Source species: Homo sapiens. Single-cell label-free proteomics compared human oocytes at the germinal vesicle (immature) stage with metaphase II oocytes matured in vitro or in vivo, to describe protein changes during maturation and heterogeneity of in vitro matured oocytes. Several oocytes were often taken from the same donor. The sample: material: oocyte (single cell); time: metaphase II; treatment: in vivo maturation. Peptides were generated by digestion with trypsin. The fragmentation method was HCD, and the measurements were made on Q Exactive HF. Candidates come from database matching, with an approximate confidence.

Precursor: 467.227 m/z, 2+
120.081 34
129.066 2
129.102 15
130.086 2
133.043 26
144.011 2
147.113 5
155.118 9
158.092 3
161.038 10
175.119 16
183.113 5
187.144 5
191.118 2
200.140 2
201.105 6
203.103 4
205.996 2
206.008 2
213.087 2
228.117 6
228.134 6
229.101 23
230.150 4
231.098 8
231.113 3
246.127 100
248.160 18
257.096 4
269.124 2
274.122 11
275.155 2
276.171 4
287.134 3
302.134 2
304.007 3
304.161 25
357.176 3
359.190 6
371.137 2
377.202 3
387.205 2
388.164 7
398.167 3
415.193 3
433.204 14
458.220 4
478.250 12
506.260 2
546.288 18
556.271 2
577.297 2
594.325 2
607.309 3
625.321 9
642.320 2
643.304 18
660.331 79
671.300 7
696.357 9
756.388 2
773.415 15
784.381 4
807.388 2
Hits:
1. C[+57.0215]LNLEER: 99%
Mods: carbamidomethylation on C1; Molecular formula: C37H64N12O14S; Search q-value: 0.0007; Neutral mass: 932.439 Da; Order not fixed by the main ion series: none
Peaks accounted for: y1+ +R = 175.119, y2+ +E = 304.161, y3+ +E = 433.204, y4+ +L = 546.288, y5+ +N = 660.331, y6+ +L = 773.415, b2+ +C[+57.0215]L = 274.122, b3+ +N = 388.164, y1-NH3+ = 158.092, y2-NH3+ = 287.134, y3-H2O+ = 415.193, y5-H2O+ = 642.320, y5-NH3+ = 643.304, y6-NH3+ = 756.388, b3-NH3+ = 371.137, a1+ = 133.043, a2+ = 246.127, precursor-H2O++ = 458.220, internal-LN-CO = 200.140, internal-LN = 228.134, internal-NLE = 357.176
Probably co-isolated: FKTEAQAFTETK (3+), giving y1+ = 147.113, y2+ = 248.160, b2+ = 276.171, y3+ = 377.202, y4+ = 478.250, b4+ = 506.260, b5+ = 577.297, y5+ = 625.321, y6+ = 696.357